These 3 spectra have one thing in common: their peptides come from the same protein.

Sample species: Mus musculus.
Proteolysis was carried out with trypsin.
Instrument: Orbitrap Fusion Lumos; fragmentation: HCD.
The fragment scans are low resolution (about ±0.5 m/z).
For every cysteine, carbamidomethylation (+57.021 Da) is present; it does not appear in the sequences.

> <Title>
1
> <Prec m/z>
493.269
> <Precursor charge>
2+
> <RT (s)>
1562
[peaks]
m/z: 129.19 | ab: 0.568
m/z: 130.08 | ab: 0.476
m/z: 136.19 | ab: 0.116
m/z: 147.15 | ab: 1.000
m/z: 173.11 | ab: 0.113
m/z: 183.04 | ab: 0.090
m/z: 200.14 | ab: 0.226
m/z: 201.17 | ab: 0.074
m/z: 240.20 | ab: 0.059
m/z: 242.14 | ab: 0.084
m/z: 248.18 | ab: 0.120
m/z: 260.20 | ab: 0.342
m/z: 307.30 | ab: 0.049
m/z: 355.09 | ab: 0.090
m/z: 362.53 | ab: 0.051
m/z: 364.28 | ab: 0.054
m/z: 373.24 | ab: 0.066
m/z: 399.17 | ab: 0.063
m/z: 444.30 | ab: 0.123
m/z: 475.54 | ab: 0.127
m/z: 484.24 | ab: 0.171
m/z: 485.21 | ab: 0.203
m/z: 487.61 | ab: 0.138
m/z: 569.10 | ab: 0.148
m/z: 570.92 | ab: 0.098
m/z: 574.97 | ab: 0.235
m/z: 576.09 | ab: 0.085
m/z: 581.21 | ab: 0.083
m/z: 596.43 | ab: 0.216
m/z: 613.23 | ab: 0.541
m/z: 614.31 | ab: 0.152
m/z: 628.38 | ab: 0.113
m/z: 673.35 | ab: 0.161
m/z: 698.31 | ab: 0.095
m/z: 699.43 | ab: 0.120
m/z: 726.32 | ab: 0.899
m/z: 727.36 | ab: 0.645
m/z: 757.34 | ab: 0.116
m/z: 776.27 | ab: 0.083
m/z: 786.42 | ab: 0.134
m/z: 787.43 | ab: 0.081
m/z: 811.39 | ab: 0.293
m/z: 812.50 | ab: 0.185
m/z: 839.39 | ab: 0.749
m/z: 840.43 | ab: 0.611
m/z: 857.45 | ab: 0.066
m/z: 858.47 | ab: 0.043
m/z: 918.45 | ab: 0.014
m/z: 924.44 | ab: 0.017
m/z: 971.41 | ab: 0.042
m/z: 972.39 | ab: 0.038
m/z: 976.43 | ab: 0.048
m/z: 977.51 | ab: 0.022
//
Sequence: [Gln->pyro-Glu]-QSREELIK - 99%
Peak identities:
mz,ion
147.15,y1
726.32,b6
839.39,b7
129.19,y1-18
613.23,b5
260.20,y2
811.39,a7
698.31,a6
355.09,b3
242.14,y2-18
787.43,y6
373.24,y3
857.45,y7-17
858.47,y7-17 isotope

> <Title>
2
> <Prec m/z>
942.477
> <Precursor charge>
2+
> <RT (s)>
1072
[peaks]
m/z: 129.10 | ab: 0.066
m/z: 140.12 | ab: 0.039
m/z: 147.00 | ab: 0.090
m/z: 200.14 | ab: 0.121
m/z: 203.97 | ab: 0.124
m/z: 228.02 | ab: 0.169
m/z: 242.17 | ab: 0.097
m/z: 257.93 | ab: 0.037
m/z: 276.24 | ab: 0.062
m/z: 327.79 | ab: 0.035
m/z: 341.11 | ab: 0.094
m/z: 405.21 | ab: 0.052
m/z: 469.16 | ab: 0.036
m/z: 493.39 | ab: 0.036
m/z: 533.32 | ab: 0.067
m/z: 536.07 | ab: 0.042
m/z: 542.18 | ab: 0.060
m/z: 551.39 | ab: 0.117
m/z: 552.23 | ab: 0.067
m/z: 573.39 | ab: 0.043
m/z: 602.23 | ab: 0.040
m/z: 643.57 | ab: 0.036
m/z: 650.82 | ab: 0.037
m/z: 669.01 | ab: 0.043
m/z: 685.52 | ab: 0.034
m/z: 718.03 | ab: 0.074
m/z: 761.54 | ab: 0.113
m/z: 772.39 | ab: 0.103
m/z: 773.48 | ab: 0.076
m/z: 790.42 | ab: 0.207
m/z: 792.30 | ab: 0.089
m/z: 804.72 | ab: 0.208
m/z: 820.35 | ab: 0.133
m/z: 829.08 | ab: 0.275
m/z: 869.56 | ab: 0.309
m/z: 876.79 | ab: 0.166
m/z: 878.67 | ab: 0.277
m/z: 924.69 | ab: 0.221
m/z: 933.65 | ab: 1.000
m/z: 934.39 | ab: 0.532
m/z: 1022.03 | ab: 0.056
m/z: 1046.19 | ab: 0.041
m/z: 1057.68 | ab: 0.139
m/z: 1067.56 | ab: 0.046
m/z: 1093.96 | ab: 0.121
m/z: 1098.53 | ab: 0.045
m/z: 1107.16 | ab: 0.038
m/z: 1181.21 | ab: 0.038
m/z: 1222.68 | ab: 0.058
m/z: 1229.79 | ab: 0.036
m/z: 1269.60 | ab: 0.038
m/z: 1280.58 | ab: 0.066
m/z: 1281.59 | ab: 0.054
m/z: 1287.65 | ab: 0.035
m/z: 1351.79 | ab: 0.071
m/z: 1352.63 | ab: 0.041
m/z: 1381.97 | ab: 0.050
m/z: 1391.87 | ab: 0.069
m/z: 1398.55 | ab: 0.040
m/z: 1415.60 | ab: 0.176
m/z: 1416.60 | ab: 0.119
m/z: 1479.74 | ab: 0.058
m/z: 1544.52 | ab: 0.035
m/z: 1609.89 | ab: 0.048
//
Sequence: NILKPRNEQEEQEEK - 99%
Peak identities:
mz,ion
933.65,parent-18^2+
934.39,parent-17^2+
869.56,b14^2+
829.08,y13^2+
804.72,b13^2+
1415.60,y11
228.02,b2
820.35,y13-18^2+ or y13-17^2+
200.14,a2
1416.60,y11 isotope
772.39,y12^2+
341.11,b3
147.00,y1
533.32,y4
129.10,y1-18
276.24,y2
1479.74,b12
1222.68,b10
405.21,y3
1398.55,y11-17
650.82,y10-18^2+
469.16,b4

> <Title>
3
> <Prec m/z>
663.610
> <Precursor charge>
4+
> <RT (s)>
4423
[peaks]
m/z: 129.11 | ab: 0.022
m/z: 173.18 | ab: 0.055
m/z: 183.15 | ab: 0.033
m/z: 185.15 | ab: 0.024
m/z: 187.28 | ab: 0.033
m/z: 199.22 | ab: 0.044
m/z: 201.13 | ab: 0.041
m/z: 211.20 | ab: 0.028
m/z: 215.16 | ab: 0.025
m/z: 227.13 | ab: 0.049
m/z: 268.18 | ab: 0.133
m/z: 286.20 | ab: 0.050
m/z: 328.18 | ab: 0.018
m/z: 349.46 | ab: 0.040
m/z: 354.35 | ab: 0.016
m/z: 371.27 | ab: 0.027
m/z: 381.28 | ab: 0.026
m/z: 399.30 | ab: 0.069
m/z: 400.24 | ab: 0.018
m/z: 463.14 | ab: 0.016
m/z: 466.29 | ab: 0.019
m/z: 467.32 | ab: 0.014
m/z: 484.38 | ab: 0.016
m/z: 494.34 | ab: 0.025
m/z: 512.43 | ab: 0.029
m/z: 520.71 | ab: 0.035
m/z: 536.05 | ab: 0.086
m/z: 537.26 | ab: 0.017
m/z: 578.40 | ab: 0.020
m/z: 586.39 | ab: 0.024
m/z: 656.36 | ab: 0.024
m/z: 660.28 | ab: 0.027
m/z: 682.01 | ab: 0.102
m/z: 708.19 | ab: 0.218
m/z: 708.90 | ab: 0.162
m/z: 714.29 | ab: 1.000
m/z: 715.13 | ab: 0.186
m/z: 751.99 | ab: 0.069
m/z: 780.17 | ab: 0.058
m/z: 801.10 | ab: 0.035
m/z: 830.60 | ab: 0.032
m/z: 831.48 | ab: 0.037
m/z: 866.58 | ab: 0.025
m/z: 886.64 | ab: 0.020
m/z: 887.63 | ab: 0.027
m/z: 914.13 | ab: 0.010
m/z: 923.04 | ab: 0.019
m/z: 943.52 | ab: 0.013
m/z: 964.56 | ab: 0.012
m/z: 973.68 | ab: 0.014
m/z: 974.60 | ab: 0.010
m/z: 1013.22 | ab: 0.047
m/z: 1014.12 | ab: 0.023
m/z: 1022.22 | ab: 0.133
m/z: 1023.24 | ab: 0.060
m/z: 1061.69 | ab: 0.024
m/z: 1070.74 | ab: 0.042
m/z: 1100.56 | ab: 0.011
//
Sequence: ATLLLPPTLMAASSEDDIDRRPIR - 99%
Peak identities:
mz,ion
714.29,y19^3+
708.19,y19-18^3+
1022.22,y18^2+
268.18,b3-18
682.01,y18^3+
399.30,b4
173.18,b2
286.20,b3
1070.74,y19^2+
349.46,y5^2+
801.10,y14^2+
512.43,b5
381.28,b4-18
866.58,y15^2+
494.34,b5-18
400.24,b4 isotope

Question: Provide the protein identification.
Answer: Phosphatase and actin regulator 1 (Phactr1, Q2M3X8).

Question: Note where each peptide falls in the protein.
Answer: ATLLLPPTLMAASSEDDIDRRPIR (38-61), QSREELIK (148-155), NILKPRNEQEEQEEK (479-493).

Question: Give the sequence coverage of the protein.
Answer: They cover 8% of the protein, 47 of its 580 residues.